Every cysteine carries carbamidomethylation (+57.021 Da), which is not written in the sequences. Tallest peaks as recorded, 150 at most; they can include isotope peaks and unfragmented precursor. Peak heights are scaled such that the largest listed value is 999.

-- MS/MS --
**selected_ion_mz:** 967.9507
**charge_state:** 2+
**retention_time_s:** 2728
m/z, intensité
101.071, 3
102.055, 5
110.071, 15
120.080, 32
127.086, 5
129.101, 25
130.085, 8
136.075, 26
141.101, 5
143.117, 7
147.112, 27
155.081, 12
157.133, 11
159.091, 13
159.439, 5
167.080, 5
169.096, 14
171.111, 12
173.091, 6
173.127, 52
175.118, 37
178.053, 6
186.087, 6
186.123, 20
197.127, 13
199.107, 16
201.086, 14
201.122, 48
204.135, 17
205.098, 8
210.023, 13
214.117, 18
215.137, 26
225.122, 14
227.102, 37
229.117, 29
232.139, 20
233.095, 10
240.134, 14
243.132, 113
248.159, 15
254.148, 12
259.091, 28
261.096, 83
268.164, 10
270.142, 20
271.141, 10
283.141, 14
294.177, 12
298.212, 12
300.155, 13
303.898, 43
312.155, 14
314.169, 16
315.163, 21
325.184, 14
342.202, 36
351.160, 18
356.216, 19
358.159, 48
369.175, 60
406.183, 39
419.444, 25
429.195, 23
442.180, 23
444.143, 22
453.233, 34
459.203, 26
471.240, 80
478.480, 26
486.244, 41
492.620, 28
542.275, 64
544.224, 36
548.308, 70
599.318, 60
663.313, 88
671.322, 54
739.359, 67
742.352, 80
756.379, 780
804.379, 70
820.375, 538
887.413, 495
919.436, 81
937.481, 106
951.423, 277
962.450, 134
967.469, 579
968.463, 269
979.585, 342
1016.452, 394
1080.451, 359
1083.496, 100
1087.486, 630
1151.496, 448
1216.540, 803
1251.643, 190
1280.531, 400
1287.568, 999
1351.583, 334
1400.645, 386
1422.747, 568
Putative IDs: {"LELDLAEAEMPGLM[+15.9949]ACR": 0.98}
Mods: oxidation on M14
Calculated mass: 1933.8948 Da
Precursor error: -4.1 ppm
Bonds covered: 11 of 16
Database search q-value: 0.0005
Precursor neutral mass: 1933.887 Da
Residues the ladder does not order: L1-E2, P11-M14, A15-C16
Peak assignments: 175.12 y1, 406.18 y3, 820.38 y7, 951.42 y8, 1080.45 y9, 1151.50 y10, 1280.53 y11, 1351.58 y12, 243.13 b2, 356.22 b3, 471.24 b4, 756.38 y7-64, 887.41 y8-64, 1016.45 y9-64, 1216.54 y11-64, 1287.57 y12-64, 225.12 b2-18, 453.23 b4-18, 215.14 a2, 268.16 PGL internal, 300.16 DLA internal, 314.17 LAE internal, 342.20 LDL internal, 358.16 ELD internal, 429.20 DLAE internal, 102.06 imm. E

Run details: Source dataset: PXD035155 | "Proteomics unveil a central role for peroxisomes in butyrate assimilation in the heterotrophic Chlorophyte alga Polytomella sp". Sample from Polytomella sp. SAG 198.80. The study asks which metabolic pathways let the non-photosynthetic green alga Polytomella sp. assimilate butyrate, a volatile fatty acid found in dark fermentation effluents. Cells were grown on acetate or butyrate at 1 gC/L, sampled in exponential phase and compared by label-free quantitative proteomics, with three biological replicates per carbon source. Recorded for this sample: strain: SAG 198.80; material: cells; medium: HAP medium with acetate (1 gC/L); time: exponential growth phase. Digest: trypsin. The instrument was Q Exactive HF.